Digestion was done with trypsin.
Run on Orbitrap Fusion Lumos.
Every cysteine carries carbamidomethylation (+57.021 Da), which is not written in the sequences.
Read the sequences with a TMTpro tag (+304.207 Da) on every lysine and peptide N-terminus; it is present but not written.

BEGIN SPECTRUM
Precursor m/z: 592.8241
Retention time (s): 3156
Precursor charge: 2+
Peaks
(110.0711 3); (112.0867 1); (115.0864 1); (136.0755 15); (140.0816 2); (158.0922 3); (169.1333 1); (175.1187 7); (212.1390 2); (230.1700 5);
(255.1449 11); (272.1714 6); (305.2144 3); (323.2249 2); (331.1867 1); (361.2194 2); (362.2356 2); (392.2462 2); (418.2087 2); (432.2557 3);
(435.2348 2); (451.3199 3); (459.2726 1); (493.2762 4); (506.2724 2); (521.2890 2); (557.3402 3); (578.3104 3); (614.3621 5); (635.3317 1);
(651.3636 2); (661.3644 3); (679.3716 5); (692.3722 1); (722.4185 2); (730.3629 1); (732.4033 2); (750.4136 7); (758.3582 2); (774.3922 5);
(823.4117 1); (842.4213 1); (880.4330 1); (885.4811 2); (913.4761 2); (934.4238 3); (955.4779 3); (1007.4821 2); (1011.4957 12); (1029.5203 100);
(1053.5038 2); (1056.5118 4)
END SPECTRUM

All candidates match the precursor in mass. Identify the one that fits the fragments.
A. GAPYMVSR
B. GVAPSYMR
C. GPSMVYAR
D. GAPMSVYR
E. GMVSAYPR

Selected: E, GMVSAYPR. Matching the b and y ions to the spectrum gives 4 for A, 3 for B, 3 for C, 4 for D and 11 for E.

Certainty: near certain, 99%
Fragment annotation: 112.0867 [Imm-R-NH3]; 136.0755 [Imm-Y]; 158.0922 [y1-NH3]; 175.1187 [y1]; 255.1449 [y2-NH3]; 272.1714 [y2]; 305.2144 [intact tag]; 362.2356 [b1]; 418.2087 [y3-NH3]; 435.2348 [y3]; 493.2762 [b2]; 506.2724 [y4]; 661.3644 [b4-H2O]; 679.3716 [b4]; 692.3722 [y6]; 722.4185 [a5]; 732.4033 [b5-H2O]; 750.4136 [b5]; 823.4117 [y7]; 885.4811 [a6]; 913.4761 [b6]